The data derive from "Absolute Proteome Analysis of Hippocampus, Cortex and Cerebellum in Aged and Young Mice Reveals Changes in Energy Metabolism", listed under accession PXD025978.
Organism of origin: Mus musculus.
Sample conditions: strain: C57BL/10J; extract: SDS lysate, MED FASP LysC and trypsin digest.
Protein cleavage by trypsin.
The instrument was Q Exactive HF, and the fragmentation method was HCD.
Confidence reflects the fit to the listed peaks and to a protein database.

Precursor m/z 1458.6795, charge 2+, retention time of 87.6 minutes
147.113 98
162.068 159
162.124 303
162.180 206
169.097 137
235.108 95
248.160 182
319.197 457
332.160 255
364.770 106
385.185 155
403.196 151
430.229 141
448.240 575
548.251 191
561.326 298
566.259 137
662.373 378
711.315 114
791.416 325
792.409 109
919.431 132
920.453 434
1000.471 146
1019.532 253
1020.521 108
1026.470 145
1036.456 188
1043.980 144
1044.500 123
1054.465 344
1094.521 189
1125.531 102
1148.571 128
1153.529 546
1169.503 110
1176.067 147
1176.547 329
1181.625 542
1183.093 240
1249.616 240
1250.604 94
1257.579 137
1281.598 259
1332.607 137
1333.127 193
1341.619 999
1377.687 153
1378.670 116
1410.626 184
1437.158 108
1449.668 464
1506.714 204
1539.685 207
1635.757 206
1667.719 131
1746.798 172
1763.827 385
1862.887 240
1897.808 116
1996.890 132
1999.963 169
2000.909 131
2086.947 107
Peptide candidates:
1. SFPAYYTSHVQEEQTEVEETIEATK: secure, 99%
Elemental formula: C128H190N30O48
Explained intensity: 80%
Bond coverage: 23 of 24
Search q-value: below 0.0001
From protein: Neurofilament light polypeptide (Nefl, P08551)
Residues: 439-463
Measured neutral mass: 2915.344 Da
Order not shown by the fragments: S1-F2
Fragment assignments: 147.113 [y1] | 248.160 [y2] | 319.197 [y3] | 448.240 [y4] | 561.326 [y5] | 662.373 [y6] | 791.416 [y7] | 920.453 [y8] | 1019.532 [y9] | 1148.571 [y10] | 1249.616 [y11] | 1377.687 [y12] | 1506.714 [y13] | 1635.757 [y14] | 1763.827 [y15] | 1862.887 [y16] | 1999.963 [y17] | 1000.471 [y17++] | 2086.947 [y18] | 1043.980 [y18++] | 1094.521 [y19++] | 1176.067 [y20++] | 1257.579 [y21++] | 1341.619 [y23++] | 235.108 [b2] | 332.160 [b3] | 403.196 [b4] | 566.259 [b5] | 1054.465 [b9] | 1153.529 [b10] | 1281.598 [b11] | 1410.626 [b12] | 1539.685 [b13] | 1667.719 [b14] | 1897.808 [b16] | 1996.890 [b17] | 430.229 [y4-H2O] | 1746.798 [y15-NH3] | 1332.607 [y23-H2O++] | 1333.127 [y23-NH3++] | 385.185 [b4-H2O] | 548.251 [b5-H2O] | 711.315 [b6-H2O] | 1036.456 [b9-H2O] | 1169.503 [b20-H2O++] | 1026.470 [a9] | 1125.531 [a10] | 1449.668 [p-H2O++] | 169.097 [internal-PA]